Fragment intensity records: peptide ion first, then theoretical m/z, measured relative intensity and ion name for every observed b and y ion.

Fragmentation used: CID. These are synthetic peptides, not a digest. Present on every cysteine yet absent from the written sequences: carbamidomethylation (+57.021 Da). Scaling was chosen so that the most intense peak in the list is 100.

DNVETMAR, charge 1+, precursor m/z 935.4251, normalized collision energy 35
478.244   12 [y4]
559.236   2 [b5]
607.287   1 [y5]
706.355   2 [y6]
820.398   100 [y7]

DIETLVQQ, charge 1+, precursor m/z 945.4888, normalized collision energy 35
275.135   2 [y2]
358.161   1 [b3]
374.203   5 [y3]
459.209   4 [b4]
487.287   3 [y4]
572.293   29 [b5]
588.335   8 [y5]
671.361   100 [b6]
717.378   5 [y6]
799.420   28 [b7]
830.462   6 [y7]

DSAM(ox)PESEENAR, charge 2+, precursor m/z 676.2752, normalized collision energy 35
274.103   4 [b3]
360.199   1 [y3]
421.139   32 [b4]
466.209   2 [y8++]
489.242   3 [y4]
539.727   15 [y9++]
575.246   5 [y10++]
618.284   4 [y5]
647.234   3 [b6]
705.316   5 [y6]
734.266   1 [b7]
834.359   1 [y7]
863.309   1 [b8]
931.412   100 [y8]
992.351   1 [b9]
1078.447   3 [y9]
1177.431   1 [b11]

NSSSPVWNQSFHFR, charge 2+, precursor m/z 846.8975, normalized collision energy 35
322.187   9 [y2]
376.146   2 [b4]
459.246   17 [y3]
473.199   1 [b5]
561.267   9 [y8++]
572.267   3 [b6]
606.315   15 [y4]
610.802   4 [y9++]
659.328   100 [y10++]
693.347   23 [y5]
702.844   36 [y11++]
746.360   33 [y12++]
758.347   4 [b7]
759.842   2 [b13++]
789.876   16 [y13++]
821.405   21 [y6]
872.390   1 [b8]
935.448   45 [y7]
1000.448   5 [b9]
1087.480   1 [b10]
1121.528   57 [y8]
1220.596   9 [y9]
1234.549   2 [b11]
1317.649   53 [y10]
1371.608   12 [b12]
1404.681   6 [y11]
1491.713   2 [y12]
1518.676   7 [b13]

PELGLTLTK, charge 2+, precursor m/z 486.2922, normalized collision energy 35
147.113   1 [y1]
227.103   43 [b2]
248.160   4 [y2]
340.187   13 [b3]
361.245   2 [y3]
397.208   2 [b4]
462.292   9 [y4]
510.292   3 [b5]
575.376   5 [y5]
611.340   2 [b6]
632.398   43 [y6]
724.424   2 [b7]
745.482   100 [y7]
825.472   2 [b8]
874.524   20 [y8]

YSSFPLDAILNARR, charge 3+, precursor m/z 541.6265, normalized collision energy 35
251.103   11 [b2]
407.256   2 [y7++]
485.203   2 [b4]
521.312   2 [y9++]
569.838   24 [y10++]
643.372   14 [y11++]
686.888   100 [y12++]
730.404   24 [y13++]

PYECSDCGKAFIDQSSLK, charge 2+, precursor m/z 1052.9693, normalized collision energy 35
347.229   5 [y3]
390.166   13 [b3]
434.261   13 [y4]
549.205   2 [b9++]
550.197   17 [b4]
562.320   57 [y5]
568.819   2 [y10++]
637.229   8 [b5]
677.346   57 [y6]
714.800   1 [b12++]
734.859   7 [y13++]
752.256   68 [b6]
772.313   8 [b13++]
778.375   2 [y14++]
790.430   37 [y7]
836.343   3 [b14++]
858.390   58 [y15++]
879.859   6 [b15++]
912.286   12 [b7]
923.375   61 [b16++]
937.499   64 [y8]
969.308   7 [b8]
979.917   19 [b17++]
1004.443   28 [y17++]
1008.536   100 [y9]
1097.403   50 [b9]
1136.631   14 [y10]
1168.440   42 [b10]
1193.652   36 [y11]
1315.508   24 [b11]
1353.683   85 [y12]
1428.592   48 [b12]
1468.710   17 [y13]
1543.619   97 [b13]
1555.742   18 [y14]
1671.678   18 [b14]
1715.773   10 [y15]
1758.710   7 [b15]
1844.815   5 [y16]
1845.742   5 [b16]
1958.826   2 [b17]

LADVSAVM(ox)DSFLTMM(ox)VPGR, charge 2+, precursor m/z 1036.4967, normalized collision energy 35
300.155   1 [b3]
329.193   71 [y3]
399.224   2 [b4]
428.262   20 [y4]
486.256   7 [b5]
534.272   2 [y9++]
557.293   11 [b6]
575.297   27 [y5]
577.788   4 [y10++]
635.302   2 [y11++]
656.361   17 [b7]
706.337   29 [y6]
708.820   6 [y12++]
758.354   5 [y13++]
793.872   10 [y14++]
803.397   12 [b8]
807.385   46 [y7]
837.388   6 [y15++]
886.923   5 [y16++]
918.424   10 [b9]
920.469   31 [y8]
944.436   10 [y17++]
1005.456   30 [b10]
1067.538   11 [y9]
1152.524   11 [b11]
1154.570   8 [y10]
1265.608   17 [b12]
1269.597   18 [y11]
1366.656   11 [b13]
1416.632   48 [y12]
1497.696   11 [b14]
1515.700   29 [y13]
1586.738   14 [y14]
1644.732   10 [b15]
1673.770   13 [y15]
1743.800   100 [b16]
1840.853   4 [b17]
1897.874   5 [b18]

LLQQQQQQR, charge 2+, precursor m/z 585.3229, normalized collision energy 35
175.119   8 [y1]
227.175   14 [b2]
303.178   34 [y2]
344.180   2 [y5++]
355.234   23 [b3]
408.210   2 [y6++]
431.236   58 [y3]
472.239   100 [y7++]
483.293   17 [b4]
528.781   28 [y8++]
559.295   70 [y4]
611.351   23 [b5]
687.353   64 [y5]
739.410   23 [b6]
815.412   92 [y6]
867.468   19 [b7]
943.470   39 [y7]
995.527   20 [b8]

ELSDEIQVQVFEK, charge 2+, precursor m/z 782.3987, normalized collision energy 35
243.134   2 [b2]
276.155   6 [y2]
423.224   43 [y3]
445.193   6 [b4]
522.292   41 [y4]
574.235   12 [b5]
650.351   83 [y5]
661.335   9 [y11++]
687.320   20 [b6]
717.877   1 [y12++]
749.419   59 [y6]
815.378   10 [b7]
877.478   100 [y7]
914.447   31 [b8]
990.562   46 [y8]
1042.505   16 [b9]
1119.604   11 [y9]
1141.573   26 [b10]
1234.631   9 [y10]
1288.642   7 [b11]
1321.663   22 [y11]
1417.685   7 [b12]